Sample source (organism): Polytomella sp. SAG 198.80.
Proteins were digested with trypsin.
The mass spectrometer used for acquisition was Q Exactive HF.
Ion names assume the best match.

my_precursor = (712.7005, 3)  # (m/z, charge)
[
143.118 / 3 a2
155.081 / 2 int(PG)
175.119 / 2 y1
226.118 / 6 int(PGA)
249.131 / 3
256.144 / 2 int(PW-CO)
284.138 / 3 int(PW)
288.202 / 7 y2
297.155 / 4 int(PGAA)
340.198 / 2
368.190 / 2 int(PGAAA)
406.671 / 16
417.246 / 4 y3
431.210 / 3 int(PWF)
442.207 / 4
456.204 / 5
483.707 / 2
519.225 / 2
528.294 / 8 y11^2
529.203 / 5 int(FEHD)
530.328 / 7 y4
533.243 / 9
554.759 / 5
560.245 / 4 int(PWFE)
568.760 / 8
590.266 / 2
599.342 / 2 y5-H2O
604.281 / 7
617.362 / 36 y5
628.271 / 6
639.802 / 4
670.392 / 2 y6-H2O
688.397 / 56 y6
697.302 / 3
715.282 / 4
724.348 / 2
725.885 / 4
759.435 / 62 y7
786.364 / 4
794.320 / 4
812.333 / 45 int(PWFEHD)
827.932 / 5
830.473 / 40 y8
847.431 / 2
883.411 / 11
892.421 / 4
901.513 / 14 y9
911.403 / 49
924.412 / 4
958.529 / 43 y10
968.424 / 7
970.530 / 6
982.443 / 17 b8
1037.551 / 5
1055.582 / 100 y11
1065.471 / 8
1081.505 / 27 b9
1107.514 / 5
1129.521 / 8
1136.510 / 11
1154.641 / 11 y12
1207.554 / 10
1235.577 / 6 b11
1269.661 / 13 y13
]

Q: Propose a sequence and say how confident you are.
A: GLPWFEHDVPGAAAASIELR [99%]

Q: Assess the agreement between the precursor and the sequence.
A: The error is -0.1 ppm relative to the theoretical m/z of 712.7006.

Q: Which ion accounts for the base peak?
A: You are looking at y11 at m/z 1055.582, which corresponds to the last 11 residues (PGAAAASIELR), charge 1+.